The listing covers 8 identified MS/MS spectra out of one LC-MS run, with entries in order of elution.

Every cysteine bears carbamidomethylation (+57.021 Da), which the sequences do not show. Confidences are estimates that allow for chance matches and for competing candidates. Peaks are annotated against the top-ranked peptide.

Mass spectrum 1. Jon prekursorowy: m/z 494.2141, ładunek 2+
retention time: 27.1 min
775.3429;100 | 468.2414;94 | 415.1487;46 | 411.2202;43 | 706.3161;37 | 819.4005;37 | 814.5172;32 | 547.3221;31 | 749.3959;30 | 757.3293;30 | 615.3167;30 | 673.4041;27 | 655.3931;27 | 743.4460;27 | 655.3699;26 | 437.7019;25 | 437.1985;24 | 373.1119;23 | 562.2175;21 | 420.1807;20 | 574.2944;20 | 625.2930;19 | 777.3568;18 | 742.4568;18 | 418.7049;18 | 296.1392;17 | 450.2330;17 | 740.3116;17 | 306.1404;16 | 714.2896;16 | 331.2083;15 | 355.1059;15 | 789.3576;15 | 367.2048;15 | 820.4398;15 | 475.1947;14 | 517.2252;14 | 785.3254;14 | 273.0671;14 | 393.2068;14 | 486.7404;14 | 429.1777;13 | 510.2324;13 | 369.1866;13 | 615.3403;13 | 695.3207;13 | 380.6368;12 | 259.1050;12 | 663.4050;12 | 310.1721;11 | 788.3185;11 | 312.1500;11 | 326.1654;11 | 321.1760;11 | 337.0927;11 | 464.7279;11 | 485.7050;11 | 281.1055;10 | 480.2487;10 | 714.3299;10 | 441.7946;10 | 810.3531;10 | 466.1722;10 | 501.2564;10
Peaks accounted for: [(310.17, "y2 +YK"), (411.22, "y3 +T"), (468.24, "y4 +G"), (615.32, "y5 +F"), (775.34, "y6 +C"), (373.11, "b3 +DPC"), (393.21, "y3-18"), (450.23, "y4-18"), (757.33, "y6-18"), (355.11, "b3-18"), (485.71, "prec-17^2+"), (306.14, "internal FGT"), (466.17, "internal CFGT")]
Sequences that fit:
  DPCFGTYK, probability 99%
PTMs: only the fixed ones
Explained intensity: 31%
Cleavages seen: 5 of 7

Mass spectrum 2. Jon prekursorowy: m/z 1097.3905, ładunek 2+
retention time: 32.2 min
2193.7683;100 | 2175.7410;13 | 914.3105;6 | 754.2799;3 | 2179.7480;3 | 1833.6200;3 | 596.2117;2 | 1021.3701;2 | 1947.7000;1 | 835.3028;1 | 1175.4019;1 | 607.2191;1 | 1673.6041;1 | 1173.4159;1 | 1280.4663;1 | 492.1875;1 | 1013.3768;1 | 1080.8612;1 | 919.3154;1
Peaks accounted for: [(596.21, "y4"), (754.28, "y6 +GT"), (914.31, "y7 +C"), (1013.38, "y8 +V"), (1173.42, "y9 +C"), (1947.70, "y16"), (607.22, "b5"), (835.30, "b7 +NN"), (1021.37, "b9 +GE"), (1280.47, "b11 +CV"), (2193.77, "prec")]
Sequences that fit:
  MDICSNNGECVCGTCECK, probability 90%
PTMs: only the fixed ones
Explained intensity: 83%
Cleavages seen: 8 of 17

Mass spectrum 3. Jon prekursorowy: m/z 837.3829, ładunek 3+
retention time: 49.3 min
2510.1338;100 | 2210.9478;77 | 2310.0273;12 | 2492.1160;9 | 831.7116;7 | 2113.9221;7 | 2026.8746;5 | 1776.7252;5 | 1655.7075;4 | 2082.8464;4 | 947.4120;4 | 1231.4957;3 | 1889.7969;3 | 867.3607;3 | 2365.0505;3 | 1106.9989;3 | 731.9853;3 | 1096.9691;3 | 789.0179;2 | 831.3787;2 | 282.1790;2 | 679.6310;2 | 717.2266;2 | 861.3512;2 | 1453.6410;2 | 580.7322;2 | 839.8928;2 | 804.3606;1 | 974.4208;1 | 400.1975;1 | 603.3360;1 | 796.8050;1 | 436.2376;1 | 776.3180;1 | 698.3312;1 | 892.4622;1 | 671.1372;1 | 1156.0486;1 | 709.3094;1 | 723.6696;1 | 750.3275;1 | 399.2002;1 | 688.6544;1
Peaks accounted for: [(399.20, "y3 +HDK"), (867.36, "y7"), (1776.73, "y14"), (1889.80, "y15 +I"), (2026.87, "y16 +H"), (2113.92, "y17 +S"), (2210.95, "y18 +P"), (2310.03, "y19 +V"), (804.36, "y20^3+ +T"), (1096.97, "y18-18^2+"), (282.18, "b3-18"), (603.34, "b6-18"), (831.38, "prec-18^3+"), (831.71, "prec-17^3+"), (2510.13, "prec")]
Sequences that fit:
  VTVPSHIWTAVCYEHSEDHDK, probability 90%
PTMs: only the fixed ones
Explained intensity: 79%
Cleavages seen: 9 of 20

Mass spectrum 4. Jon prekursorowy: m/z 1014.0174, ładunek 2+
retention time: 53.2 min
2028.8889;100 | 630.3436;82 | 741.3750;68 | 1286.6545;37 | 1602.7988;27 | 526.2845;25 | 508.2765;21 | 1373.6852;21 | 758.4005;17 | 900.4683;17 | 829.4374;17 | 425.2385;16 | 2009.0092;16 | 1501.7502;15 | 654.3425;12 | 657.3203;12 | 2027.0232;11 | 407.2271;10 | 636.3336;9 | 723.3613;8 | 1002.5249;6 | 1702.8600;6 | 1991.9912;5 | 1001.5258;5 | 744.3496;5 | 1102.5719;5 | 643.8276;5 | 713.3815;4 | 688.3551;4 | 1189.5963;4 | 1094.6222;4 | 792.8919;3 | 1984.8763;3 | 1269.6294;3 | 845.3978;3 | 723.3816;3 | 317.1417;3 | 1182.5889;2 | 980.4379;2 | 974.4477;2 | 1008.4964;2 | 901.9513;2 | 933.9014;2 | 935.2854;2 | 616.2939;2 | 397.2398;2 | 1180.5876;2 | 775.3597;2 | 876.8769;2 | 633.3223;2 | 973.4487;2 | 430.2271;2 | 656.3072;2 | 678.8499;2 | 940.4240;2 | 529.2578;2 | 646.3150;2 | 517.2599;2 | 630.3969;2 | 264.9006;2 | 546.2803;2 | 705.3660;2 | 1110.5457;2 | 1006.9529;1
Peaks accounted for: [(1102.57, "y10"), (1189.60, "y11 +S"), (1286.65, "y12 +P"), (643.83, "y12^2+"), (1373.69, "y13 +S"), (1501.75, "y14 +Q"), (1602.80, "y15 +T"), (901.95, "y17^2+ +TV"), (425.24, "b4"), (526.28, "b5 +T"), (654.34, "b6 +Q"), (741.38, "b7 +S"), (1269.63, "y12-17"), (678.85, "y13-17^2+"), (792.89, "y15-18^2+"), (407.23, "b4-18"), (508.28, "b5-18"), (636.33, "b6-18"), (723.36, "b7-18"), (397.24, "a4"), (2027.02, "prec"), (317.14, "internal TQS"), (430.23, "internal TVTQ")]
Sequences that fit:
  [Gln->pyro-Glu]-QITVTQSPSITTAQGQEVR, probability 85%
PTMs: cyclisation to pyroglutamate on the N-terminus
Explained intensity: 47%
Cleavages seen: 7 of 18

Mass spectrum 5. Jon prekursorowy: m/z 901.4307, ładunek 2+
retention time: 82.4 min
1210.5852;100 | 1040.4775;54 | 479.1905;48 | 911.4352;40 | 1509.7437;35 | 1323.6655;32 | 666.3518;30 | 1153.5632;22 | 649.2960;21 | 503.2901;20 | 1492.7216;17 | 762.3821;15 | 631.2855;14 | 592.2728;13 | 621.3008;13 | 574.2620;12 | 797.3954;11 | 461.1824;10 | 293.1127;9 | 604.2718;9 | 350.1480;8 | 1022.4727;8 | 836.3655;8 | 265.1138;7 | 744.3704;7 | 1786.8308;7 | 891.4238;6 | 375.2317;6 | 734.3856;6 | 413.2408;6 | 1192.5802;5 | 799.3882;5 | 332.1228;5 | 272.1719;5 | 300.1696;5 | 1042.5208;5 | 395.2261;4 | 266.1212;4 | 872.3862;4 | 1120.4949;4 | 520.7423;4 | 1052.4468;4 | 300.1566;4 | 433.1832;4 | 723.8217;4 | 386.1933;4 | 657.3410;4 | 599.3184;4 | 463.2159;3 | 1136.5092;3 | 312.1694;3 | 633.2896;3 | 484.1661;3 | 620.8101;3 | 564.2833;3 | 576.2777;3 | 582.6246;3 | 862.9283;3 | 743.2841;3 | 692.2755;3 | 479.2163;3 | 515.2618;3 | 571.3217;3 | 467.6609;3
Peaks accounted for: [(375.23, "y3 +VTR"), (503.29, "y4 +Q"), (666.35, "y5 +Y"), (797.40, "y6 +M"), (911.44, "y7 +N"), (1040.48, "y8 +E"), (520.74, "y8^2+"), (1153.56, "y9 +L"), (1210.59, "y10 +G"), (1323.67, "y11 +L"), (1509.74, "y12 +W"), (293.11, "b2 +EY"), (479.19, "b3 +W"), (592.27, "b4 +L"), (649.30, "b5 +G"), (762.38, "b6 +L"), (891.42, "b7 +E"), (1136.51, "b9 +NM"), (1022.47, "y8-18"), (1192.58, "y10-18"), (1492.72, "y12-17"), (461.18, "b3-18"), (574.26, "b4-18"), (631.29, "b5-18"), (744.37, "b6-18"), (265.11, "a2"), (564.28, "a4"), (621.30, "a5"), (734.39, "a6"), (272.17, "internal WL-28"), (300.16, "internal GLE"), (300.17, "internal WL"), (350.15, "internal YW"), (413.24, "internal LGLE")]
Sequences that fit:
  EYWLGLENMYQVTR, probability 99%
PTMs: none
Explained intensity: 84%
Cleavages seen: 10 of 13

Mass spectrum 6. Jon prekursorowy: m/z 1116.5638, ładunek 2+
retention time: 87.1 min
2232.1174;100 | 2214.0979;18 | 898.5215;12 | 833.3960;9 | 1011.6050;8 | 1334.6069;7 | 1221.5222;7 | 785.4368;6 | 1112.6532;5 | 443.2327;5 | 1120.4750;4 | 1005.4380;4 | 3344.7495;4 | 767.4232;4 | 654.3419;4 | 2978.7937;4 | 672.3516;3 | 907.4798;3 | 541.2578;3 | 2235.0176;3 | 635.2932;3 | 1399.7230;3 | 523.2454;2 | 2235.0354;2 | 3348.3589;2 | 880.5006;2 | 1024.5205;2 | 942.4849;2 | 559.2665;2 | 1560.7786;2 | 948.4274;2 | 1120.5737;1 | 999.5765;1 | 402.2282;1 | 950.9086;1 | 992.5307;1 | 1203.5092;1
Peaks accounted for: [(635.29, "y6"), (833.40, "y8 +PT"), (948.43, "y9 +D"), (1005.44, "y10 +G"), (1120.48, "y11 +D"), (1221.52, "y12 +T"), (1334.61, "y13 +L"), (1560.78, "y15 +IL"), (559.27, "b6"), (672.35, "b7 +L"), (785.44, "b8 +I"), (898.52, "b9 +L"), (1011.61, "b10 +L"), (1112.65, "b11 +T"), (1399.72, "b14 +DGD"), (1203.51, "y12-18"), (541.26, "b6-18"), (654.34, "b7-18"), (767.42, "b8-18"), (880.50, "b9-18"), (2232.12, "prec")]
Sequences that fit:
  EGTASILILLTDGDPTSGETNK, probability 90%
PTMs: none
Explained intensity: 78%
Cleavages seen: 10 of 21

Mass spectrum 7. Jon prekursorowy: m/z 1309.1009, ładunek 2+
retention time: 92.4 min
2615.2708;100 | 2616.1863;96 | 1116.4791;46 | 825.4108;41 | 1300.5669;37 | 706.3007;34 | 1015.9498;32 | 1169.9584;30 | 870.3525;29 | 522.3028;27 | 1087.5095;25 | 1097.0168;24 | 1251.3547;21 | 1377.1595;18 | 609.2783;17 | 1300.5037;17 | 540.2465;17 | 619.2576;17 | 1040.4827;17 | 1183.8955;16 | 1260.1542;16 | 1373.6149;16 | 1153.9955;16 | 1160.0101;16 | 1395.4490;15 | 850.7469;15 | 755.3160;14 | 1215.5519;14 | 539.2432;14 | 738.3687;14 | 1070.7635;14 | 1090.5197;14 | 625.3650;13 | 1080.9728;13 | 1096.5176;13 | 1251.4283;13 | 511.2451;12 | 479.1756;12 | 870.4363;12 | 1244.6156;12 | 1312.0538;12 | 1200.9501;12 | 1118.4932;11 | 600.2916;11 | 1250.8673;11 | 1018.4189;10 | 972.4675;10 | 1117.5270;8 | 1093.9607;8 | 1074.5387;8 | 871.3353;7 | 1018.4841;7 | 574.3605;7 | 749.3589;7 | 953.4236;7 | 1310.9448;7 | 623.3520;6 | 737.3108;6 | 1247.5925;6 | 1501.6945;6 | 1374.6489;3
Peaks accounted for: [(522.30, "y4"), (623.35, "y5 +T"), (738.37, "y6 +D"), (825.41, "y7 +S"), (972.47, "y8 +F"), (1087.51, "y9 +D"), (1215.55, "y10 +Q"), (1373.61, "y12 +GT"), (1501.69, "y13 +Q"), (1096.52, "y19^2+"), (539.24, "b5"), (755.32, "b7 +SE"), (870.35, "b8 +D"), (1116.48, "b10 +FV"), (737.31, "b7-18"), (1300.57, "prec-17^2+"), (479.18, "internal SEDF"), (1097.02, "y19^2+ 13C")]
Sequences that fit:
  [Gln->pyro-Glu]-QDAQLSEDFVQGTQDFSDTSFIR, probability 90%
PTMs: cyclisation to pyroglutamate on the N-terminus
Explained intensity: 32%
Cleavages seen: 13 of 22

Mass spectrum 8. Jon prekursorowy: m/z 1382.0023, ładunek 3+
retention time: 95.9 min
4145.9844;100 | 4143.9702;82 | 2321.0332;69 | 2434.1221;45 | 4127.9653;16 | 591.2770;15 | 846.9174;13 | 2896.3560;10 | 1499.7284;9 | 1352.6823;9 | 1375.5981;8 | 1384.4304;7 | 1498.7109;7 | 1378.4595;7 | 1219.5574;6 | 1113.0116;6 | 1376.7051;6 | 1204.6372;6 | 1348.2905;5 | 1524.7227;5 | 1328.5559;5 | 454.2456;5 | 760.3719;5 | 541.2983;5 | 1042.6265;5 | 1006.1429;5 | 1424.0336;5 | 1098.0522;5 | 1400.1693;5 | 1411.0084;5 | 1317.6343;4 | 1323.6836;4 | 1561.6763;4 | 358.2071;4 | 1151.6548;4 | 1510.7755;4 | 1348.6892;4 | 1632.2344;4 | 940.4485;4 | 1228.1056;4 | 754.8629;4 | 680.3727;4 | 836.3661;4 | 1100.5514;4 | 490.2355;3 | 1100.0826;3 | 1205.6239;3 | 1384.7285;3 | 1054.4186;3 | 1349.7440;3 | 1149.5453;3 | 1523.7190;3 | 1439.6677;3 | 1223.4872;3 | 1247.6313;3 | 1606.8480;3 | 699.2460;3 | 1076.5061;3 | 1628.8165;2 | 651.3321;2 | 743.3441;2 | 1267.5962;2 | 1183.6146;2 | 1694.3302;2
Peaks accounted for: [(358.21, "y3 +PNK"), (760.37, "y6 +ECL"), (940.45, "y16^2+"), (2321.03, "y21"), (2434.12, "y22 +L"), (1317.63, "y24^2+ +TV"), (2896.36, "y26 +VY"), (490.24, "b5"), (591.28, "b6 +T"), (1149.55, "b11"), (1510.78, "b14 +VVY"), (743.34, "y6-17"), (1439.67, "y26-18^2+"), (4143.97, "prec")]
Sequences that fit:
  SM[Oxidation]AALTPYAQVVVYTVLPSGEAVADSM[Oxidation]NFPIEECLPNK, probability 90%
PTMs: oxidation on M2 and oxidation on M27
Explained intensity: 43%
Cleavages seen: 10 of 37

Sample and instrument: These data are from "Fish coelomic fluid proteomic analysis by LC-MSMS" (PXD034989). Proteolysis: trypsin. Acquired on timsTOF Pro.